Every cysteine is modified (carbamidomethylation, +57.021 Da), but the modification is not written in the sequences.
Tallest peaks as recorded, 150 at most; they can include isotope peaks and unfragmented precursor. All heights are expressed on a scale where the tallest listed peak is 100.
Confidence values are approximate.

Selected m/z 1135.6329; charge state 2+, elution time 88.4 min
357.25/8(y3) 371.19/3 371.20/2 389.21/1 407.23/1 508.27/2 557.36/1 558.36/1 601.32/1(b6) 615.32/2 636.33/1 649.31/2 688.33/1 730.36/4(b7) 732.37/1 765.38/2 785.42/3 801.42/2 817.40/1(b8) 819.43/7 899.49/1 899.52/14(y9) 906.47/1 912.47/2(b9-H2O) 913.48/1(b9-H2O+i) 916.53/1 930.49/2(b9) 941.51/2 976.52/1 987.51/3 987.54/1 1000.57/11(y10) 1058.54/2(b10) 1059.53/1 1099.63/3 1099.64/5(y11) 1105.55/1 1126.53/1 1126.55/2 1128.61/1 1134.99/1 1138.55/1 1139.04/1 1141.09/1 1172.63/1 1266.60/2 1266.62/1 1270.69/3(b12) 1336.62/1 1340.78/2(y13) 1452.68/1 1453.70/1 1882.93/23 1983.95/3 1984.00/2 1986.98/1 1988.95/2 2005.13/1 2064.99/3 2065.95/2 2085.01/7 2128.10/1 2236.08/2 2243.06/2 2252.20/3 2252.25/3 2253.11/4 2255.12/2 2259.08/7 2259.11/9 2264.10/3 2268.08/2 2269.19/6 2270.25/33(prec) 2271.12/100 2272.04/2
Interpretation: GSLETLESLQIVTPSGTSIPLK
Estimated confidence: very likely
Other possibilities: none
Mods: none
Theoretical neutral mass: 2269.2417 Da
Mass error: +4.2 ppm
Explained intensity: 26%
Backbone bonds with an ion: 9 of 21
Observed mass: 2269.251 Da
Order taken from the database: G1-L6, P14-I19, P20-K22

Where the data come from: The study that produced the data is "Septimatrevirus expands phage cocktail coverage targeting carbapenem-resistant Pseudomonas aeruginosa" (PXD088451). The digesting enzyme was trypsin. Tandem mass spectra were obtained on timsTOF HT.